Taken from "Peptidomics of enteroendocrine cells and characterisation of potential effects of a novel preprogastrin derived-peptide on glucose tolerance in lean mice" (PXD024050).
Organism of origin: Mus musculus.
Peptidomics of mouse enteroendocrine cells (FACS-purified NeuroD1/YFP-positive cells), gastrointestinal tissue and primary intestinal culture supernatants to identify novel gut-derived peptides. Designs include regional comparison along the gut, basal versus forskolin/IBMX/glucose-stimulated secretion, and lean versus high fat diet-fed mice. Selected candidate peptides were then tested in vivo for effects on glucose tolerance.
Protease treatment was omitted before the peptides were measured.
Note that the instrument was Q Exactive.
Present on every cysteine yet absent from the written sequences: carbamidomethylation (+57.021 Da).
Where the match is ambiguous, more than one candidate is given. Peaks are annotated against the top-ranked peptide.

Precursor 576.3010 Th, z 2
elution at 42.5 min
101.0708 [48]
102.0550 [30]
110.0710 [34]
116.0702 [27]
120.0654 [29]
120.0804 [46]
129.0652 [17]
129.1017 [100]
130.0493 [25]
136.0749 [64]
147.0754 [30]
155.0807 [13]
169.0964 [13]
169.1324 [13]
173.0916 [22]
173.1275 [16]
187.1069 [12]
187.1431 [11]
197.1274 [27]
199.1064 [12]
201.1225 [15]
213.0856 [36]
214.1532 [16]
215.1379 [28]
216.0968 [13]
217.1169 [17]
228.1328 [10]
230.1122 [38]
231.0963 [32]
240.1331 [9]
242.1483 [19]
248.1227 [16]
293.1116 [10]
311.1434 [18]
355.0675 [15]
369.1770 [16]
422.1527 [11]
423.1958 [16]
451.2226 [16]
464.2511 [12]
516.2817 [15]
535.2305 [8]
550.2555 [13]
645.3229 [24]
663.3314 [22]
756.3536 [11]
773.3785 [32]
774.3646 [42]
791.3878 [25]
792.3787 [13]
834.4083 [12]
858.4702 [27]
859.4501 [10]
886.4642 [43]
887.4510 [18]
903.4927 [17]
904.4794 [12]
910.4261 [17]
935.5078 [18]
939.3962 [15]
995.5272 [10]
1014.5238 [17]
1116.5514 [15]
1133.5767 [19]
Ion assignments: 101.07 (a1), 102.06 (y1-18), 120.07 (y1), 136.07 (imm(Y)), 214.15 (a2), 230.11 (y2-18), 231.10 (y2-17), 242.15 (b2), 248.12 (y2), 422.15 (int. YEE), 516.28 (b4-17), 645.32 (b5-17), 773.38 (b6-18), 774.36 (b6-17), 791.39 (b6), 886.46 (b7-18), 887.45 (b7-17), 904.48 (b7), 1014.52 (b8-18)
Candidate: QIKYEELQT
How sure: probable
Modified residues: none
Calculated monoisotopic mass: 1150.5870 Da
Error: +0.4 ppm
Matched intensity: 38%
Measured neutral mass: 1150.587 Da
Residues whose order the peaks leave open: Q1-I2, K3-E6